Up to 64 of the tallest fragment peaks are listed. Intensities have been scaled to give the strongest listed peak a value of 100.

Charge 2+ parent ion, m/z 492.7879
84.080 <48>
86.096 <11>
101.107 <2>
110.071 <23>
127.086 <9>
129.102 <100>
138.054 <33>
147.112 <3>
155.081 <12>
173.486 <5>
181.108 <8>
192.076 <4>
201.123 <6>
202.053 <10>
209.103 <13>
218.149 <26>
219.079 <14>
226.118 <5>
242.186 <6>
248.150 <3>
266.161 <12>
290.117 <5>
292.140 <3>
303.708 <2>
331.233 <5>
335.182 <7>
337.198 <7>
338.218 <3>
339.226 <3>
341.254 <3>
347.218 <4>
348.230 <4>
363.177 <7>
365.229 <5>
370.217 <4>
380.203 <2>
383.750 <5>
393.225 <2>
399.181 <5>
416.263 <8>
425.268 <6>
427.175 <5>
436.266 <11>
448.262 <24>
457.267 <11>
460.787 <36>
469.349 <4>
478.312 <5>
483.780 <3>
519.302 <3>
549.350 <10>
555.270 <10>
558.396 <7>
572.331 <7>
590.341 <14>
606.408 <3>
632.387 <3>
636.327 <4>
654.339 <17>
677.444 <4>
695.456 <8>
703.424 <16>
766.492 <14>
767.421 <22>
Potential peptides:
* AM[Oxidation]AHKVIKA | 99%
Elemental formula: C43H77N13O11S; Precursor error: +2.7 ppm; Share of listed intensity explained: 60%; Backbone bonds with an ion: 8 of 8; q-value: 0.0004; Measured neutral mass: 983.561 Da
Annotation: y2 218.149, y3 331.233, y5 558.396, y6 695.456, y6^2 348.230, y7 766.492, y7^2 383.750, y8^2 457.267, b2 219.079, b3 290.117, b4 427.175, b5 555.270, b6 654.339, b7 767.421, b8^2 448.262, y2-NH3 201.123, y8-CH4SO^2 425.268, b2-CH4SO 155.081, b3-CH4SO 226.118, b4-CH4SO 363.177, b6-CH4SO 590.341, b6-H2O 636.327, b7-CH4SO 703.424, a4 399.181, parent-CH4SO^2 460.787, parent-H2O^2 483.780, AHK internal 337.198, KVI internal 341.254, HKV internal 365.229, AHKV internal 436.266, KVIK internal 469.349, HKVI internal 478.312, immonium K-NH3 84.080, immonium L/I 86.096, immonium K 101.107, immonium H 110.071

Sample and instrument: The sample under study is from Homo sapiens. Recorded for this sample: run type: fraction series; strain: SK-N-MC expressing HLA-A*02:01; material: cells; health: Ewing sarcoma; treatment: interferon gamma; dose: 100 IU/mL; time: 24 h; extract: HLA class I peptides (bb7.2 immunoprecipitation); fraction: 10. The spectra come from peptides that were not subjected to protease digestion. Instrument used: Orbitrap Fusion. Fragmentation used: HCD.